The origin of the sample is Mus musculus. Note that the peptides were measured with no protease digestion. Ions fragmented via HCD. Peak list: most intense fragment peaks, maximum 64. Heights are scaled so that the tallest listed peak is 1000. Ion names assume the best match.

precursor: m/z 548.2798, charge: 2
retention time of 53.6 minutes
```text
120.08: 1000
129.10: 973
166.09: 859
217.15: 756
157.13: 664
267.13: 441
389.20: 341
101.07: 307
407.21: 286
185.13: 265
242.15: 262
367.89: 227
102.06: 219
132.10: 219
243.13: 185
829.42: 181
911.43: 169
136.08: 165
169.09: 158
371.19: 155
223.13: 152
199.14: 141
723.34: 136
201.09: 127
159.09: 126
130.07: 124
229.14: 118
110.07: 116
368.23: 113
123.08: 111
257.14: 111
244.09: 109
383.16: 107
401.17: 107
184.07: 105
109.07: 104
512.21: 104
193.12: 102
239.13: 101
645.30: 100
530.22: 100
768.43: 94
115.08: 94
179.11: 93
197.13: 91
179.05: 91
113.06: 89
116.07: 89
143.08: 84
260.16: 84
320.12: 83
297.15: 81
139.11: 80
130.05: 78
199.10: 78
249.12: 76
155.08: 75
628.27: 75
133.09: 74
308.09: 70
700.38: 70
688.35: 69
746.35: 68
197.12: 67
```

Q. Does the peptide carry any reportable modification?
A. No, none to report.

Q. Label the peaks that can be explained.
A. 166.09 = y1 +F; 267.13 = y2 +T; 911.43 = y7; 185.13 = b2 +AL; 700.38 = b6; 829.42 = b7 +E; 249.12 = y2-18; 157.13 = a2; 102.06 = imm(E); 120.08 = imm(F); 159.09 = imm(W)

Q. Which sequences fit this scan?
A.
  ALKSWNETF (confidence 0.98)

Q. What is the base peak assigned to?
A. The peak at m/z 120.08 comes from imm(F), that is, the immonium ion of phenylalanine.